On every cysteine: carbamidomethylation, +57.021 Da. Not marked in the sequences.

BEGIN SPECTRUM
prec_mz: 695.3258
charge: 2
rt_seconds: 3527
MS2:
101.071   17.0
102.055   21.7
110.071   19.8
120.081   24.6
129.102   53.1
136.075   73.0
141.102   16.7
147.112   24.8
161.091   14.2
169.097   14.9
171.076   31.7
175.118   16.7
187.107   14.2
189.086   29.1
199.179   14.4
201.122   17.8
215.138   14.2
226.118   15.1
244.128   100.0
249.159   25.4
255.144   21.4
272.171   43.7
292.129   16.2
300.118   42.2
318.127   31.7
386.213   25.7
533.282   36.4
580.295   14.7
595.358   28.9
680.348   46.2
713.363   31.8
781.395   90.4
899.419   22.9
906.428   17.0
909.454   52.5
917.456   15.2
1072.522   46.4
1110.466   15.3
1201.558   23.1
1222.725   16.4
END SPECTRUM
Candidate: TSEYQTFFNPR - secure
Calculated mass: 1388.6361 Da
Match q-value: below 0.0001
Species: Homo sapiens
Precursor neutral mass: 1388.637 Da
Peak identities: 101.071 = immonium Q | 102.055 = immonium E | 120.081 = immonium F | 136.075 = immonium Y | 161.091 = a2 | 171.076 = b2-H2O | 175.118 = y1 | 189.086 = b2 | 255.144 = y2-NH3 | 272.171 = y2 | 292.129 = internal YQ | 300.118 = b3-H2O | 318.127 = b3 | 386.213 = y3 | 533.282 = y4 | 680.348 = y5 | 781.395 = y6 | 909.454 = y7 | 1072.522 = y8 | 1201.558 = y9

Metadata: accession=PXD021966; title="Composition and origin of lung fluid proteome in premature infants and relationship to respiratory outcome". The sample was sourced from Homo sapiens. The sample: material: tracheal aspirate; clinical group: intubated premature infant with lung injury. enzyme=trypsin. The spectra come from Q Exactive, and fragmentation was by HCD.